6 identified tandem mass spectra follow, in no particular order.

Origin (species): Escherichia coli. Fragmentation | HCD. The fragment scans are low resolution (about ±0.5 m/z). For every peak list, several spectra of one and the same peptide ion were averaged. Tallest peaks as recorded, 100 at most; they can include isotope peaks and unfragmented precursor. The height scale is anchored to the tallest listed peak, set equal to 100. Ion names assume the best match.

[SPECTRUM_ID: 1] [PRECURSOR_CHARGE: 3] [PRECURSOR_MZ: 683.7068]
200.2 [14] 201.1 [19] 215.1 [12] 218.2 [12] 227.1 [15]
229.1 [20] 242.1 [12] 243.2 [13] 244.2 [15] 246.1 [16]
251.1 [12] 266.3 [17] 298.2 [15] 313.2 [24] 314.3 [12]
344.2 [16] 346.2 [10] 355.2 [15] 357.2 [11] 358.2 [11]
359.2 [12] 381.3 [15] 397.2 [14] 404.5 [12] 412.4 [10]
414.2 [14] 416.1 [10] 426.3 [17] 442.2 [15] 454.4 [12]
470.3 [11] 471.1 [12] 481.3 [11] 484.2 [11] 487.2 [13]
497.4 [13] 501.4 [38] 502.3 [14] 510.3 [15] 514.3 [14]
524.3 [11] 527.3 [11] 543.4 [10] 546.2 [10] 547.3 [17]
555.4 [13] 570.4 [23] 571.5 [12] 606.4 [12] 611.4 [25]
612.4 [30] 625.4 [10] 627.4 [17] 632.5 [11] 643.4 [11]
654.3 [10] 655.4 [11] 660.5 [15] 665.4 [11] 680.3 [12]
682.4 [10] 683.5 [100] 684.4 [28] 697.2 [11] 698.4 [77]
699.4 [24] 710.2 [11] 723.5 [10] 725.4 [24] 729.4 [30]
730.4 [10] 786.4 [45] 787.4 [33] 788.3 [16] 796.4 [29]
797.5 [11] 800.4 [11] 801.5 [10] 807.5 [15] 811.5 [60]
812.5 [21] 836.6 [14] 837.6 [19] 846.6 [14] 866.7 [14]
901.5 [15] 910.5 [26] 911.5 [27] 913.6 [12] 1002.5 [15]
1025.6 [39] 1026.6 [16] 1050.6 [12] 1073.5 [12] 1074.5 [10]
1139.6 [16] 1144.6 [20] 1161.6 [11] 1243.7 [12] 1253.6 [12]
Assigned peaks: y2 (266.3), y3 (381.3), y4 (510.3), y5 (611.4), y6 (698.4), y7 (811.5), y8 (910.5), y9 (1025.6), y11 (1253.6), y11²⁺ (627.4), b2 (200.2), b3 (313.2), b4 (426.3), b6 (612.4), b7 (725.4), b8 (796.4), b9 (911.5), b11 (1139.6), y6 13C (699.4), b8 13C (797.5), y9 13C (1026.6)
Peptide: AQLLADLADLDVLSTEDL[Label:13C(6)]K
Conf.: very strong, 99%

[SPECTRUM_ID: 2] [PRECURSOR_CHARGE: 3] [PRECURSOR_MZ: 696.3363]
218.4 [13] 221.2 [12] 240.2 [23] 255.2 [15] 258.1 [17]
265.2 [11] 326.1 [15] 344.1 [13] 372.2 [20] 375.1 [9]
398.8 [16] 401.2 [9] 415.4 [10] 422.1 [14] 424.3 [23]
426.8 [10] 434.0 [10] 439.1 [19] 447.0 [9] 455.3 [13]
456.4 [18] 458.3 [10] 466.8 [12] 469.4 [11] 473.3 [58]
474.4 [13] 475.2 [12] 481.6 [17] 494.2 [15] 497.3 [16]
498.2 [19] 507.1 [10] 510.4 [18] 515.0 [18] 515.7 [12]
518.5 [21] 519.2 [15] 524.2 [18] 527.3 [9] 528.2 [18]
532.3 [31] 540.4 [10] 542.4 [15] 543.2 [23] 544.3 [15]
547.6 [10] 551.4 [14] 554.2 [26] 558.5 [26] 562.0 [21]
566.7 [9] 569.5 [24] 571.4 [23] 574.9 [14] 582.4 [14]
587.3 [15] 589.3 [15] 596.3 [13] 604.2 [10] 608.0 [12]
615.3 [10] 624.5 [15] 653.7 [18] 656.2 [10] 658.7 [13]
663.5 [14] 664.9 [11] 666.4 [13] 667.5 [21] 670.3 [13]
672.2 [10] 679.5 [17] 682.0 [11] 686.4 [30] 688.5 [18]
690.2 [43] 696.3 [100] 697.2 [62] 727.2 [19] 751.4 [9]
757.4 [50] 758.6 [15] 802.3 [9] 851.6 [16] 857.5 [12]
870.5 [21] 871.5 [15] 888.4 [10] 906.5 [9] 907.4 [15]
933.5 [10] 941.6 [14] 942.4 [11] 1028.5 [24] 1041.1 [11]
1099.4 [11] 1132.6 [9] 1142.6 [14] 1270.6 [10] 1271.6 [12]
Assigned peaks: y7 (751.4), y8 (870.5), y9 (941.6), y10 (1028.5), y10²⁺ (515.0), y11²⁺ (571.4), y12 (1270.6), b3 (372.2), b4 (473.3), a3 (344.1), b4 13C (474.4), y8 13C (871.5), y9 13C (942.4)
Peptide: C[Pyro-carbamidomethyl]DITSEQELSAL[Label:13C(6)]ADFAISK
Conf.: strong, 90%

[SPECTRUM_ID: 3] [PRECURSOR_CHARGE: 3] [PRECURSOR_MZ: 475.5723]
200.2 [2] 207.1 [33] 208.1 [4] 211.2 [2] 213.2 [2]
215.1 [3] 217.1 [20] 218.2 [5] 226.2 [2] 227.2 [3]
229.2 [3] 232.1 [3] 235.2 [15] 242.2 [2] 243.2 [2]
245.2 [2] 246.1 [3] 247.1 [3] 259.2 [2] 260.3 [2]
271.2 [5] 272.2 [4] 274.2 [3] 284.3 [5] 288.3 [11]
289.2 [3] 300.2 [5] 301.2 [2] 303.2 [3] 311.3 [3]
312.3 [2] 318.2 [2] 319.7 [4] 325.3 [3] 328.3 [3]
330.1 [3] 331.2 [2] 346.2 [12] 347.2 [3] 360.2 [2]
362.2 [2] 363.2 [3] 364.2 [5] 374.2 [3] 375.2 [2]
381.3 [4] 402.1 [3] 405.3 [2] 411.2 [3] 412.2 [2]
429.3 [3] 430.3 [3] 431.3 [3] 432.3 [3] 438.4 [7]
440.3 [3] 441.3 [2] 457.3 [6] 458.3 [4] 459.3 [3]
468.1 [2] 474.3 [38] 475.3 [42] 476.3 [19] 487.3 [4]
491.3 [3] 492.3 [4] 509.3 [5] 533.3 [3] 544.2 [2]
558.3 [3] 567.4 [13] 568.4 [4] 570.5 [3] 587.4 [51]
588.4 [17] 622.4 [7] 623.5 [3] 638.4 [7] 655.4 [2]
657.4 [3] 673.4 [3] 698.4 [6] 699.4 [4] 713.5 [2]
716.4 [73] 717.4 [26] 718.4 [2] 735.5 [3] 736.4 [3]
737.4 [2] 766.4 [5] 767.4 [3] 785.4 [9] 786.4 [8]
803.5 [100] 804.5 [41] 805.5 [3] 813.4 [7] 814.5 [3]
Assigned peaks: y3 (381.3), y4 (509.3), y5 (622.4), y6 (735.5), b8 (803.5), b8-H2O (785.4), y5 13C (623.5), b8 13C (804.5)
Peptide: GLC[Carbamidomethyl]AAGC[Carbamidomethyl]LLQYAK
Conf.: very strong, 98%

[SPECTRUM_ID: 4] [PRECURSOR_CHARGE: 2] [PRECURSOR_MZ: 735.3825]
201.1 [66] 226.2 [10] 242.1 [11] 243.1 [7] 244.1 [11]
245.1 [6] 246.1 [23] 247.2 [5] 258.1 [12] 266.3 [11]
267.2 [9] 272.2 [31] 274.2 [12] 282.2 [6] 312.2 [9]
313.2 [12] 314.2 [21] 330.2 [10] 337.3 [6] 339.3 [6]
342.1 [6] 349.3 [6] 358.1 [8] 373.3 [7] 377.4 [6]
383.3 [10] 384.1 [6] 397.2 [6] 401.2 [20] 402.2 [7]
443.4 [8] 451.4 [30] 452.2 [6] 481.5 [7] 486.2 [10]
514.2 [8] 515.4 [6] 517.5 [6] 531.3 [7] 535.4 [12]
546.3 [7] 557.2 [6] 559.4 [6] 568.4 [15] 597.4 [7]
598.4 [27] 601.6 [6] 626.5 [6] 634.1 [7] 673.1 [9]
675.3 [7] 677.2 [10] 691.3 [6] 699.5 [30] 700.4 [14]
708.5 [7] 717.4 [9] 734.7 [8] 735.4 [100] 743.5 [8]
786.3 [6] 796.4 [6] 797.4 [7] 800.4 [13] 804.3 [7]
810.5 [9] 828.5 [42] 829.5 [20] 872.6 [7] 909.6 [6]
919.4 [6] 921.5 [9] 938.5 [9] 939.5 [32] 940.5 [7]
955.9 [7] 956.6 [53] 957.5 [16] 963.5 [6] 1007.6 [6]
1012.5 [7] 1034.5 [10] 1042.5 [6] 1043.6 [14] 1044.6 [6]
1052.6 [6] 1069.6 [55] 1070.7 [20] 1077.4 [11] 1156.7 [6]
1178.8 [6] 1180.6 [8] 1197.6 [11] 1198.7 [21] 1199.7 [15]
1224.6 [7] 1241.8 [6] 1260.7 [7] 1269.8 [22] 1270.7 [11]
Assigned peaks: y2 (266.3), y4 (451.4), y5 (598.4), y6 (699.5), y7 (828.5), y8 (956.6), y9 (1069.6), y9²⁺ (535.4), y10 (1198.7), y11 (1269.8), b2 (201.1), b3 (272.2), b4 (401.2), b5 (514.2), y7-H2O (810.5), y8-NH3 (939.5), y9-NH3 (1052.6), b4-H2O (383.3), a3 (244.1), a4 (373.3), a5 (486.2), b4 13C (402.2), y4 13C (452.2), y6 13C (700.4), y7 13C (829.5), y8-NH3 13C (940.5), y8 13C (957.5), y9 13C (1070.7), y10 13C (1199.7), y11 13C (1270.7)
Peptide: AEAELQETFGQL[Label:13C(6)]K
Conf.: very strong, 99%

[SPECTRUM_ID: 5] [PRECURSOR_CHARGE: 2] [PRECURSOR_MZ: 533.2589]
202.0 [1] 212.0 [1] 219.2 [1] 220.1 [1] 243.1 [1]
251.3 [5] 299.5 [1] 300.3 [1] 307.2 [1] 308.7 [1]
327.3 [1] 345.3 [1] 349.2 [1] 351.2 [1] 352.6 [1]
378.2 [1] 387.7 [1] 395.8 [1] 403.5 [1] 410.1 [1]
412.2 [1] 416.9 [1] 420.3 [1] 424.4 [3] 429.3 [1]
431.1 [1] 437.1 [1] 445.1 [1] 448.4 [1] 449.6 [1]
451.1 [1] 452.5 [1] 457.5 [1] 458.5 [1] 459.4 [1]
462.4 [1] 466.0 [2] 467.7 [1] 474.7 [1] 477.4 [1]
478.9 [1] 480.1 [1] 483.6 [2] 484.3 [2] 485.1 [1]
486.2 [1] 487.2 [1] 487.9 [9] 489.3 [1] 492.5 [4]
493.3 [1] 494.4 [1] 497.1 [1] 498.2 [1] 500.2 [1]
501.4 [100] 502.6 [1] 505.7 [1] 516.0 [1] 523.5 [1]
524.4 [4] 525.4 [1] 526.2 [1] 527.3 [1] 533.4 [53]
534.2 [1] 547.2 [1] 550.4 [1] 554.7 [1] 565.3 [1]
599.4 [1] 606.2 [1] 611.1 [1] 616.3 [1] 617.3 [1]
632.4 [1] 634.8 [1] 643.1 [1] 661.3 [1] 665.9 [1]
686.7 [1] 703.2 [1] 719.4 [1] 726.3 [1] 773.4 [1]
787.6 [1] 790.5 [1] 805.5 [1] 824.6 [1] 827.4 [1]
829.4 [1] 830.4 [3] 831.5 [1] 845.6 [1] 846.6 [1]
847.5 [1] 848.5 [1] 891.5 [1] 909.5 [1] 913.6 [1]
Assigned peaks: y4 (501.4), y8²⁺ (424.4), y8-NH3 (830.4), prec-H2O²⁺ (524.4), y4 13C (502.6), y8-NH3 13C (831.5)
Peptide: AM[Oxidation]GSSDGLRR
Conf.: very strong, 99%

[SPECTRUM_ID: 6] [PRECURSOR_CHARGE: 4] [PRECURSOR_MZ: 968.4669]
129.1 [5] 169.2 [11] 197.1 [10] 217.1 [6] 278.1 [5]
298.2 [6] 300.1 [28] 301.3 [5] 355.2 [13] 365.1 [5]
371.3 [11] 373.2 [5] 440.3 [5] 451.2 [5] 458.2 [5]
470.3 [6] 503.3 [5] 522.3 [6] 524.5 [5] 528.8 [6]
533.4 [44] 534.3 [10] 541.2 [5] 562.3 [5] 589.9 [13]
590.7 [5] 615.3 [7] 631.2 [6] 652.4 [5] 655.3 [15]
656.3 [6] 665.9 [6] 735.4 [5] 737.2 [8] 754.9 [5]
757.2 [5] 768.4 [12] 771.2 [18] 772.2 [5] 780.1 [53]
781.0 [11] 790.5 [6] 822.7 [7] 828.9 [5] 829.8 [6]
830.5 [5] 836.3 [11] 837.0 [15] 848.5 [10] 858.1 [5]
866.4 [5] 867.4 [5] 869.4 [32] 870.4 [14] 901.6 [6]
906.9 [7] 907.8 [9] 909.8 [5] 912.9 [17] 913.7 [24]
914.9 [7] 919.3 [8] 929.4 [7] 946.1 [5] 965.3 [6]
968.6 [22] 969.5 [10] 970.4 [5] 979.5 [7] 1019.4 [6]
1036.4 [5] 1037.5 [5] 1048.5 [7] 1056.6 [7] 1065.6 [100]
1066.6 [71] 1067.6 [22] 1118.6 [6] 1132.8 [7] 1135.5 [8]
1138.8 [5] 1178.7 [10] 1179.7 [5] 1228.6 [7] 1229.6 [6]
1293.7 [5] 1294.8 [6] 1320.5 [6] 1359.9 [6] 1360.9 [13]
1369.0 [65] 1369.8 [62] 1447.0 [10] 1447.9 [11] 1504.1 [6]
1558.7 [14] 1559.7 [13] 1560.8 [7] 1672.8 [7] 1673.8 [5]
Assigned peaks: y3 (355.2), y4 (470.3), y5 (541.2), y6 (655.3), y7 (768.4), y8 (869.4), y10 (1065.6), y10²⁺ (533.4), y11 (1178.7), y11²⁺ (589.9), y12 (1293.7), y14²⁺ (754.9), y25²⁺ (1369.0), y25³⁺ (912.9), y27²⁺ (1447.0), b3 (300.1), b4 (371.3), b5 (458.2), b7 (735.4), b8 (866.4), b9 (979.5), b10 (1036.4), b11 (1135.5), y1-H2O (129.1), y10-NH3 (1048.5), b5-H2O (440.3), b10-NH3 (1019.4), y6 13C (656.3), y8 13C (870.4), y10 13C (1066.6), y11 13C (1179.7)
Peptide: ADLASQC[Methylthio]MLGVPSYDRPLVQGDTNDLPVTINADHAK
Conf.: very strong, 99%